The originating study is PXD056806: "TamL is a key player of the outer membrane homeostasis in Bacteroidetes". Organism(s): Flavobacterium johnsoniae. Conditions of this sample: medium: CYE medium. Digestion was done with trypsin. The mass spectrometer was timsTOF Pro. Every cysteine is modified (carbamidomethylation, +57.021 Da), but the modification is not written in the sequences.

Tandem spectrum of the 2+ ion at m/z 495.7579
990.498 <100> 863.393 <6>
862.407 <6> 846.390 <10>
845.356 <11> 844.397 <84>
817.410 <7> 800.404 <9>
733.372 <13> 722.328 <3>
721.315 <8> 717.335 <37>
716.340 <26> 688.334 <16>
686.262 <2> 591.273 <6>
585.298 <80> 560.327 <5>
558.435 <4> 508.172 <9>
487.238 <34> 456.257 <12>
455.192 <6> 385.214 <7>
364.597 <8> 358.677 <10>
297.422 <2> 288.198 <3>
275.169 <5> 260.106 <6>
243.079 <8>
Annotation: 260.106 [int(MQ)]; 275.169 [y2]; 358.677 [b6++]; 385.214 [b3]; 456.257 [b4]; 487.238 [prec-NH3++]; 585.298 [b5]; 716.340 [b6]; 721.315 [y6]; 844.397 [b7]; 990.498 [prec]
Candidate: IRDAEMQK
Confidence in the match: 99%
Share of listed intensity explained: 69%
Backbone bonds with an ion: 6 of 7
From protein: Threonine--tRNA ligase (thrS, A5FP01)
Order not shown by the fragments: I1-R2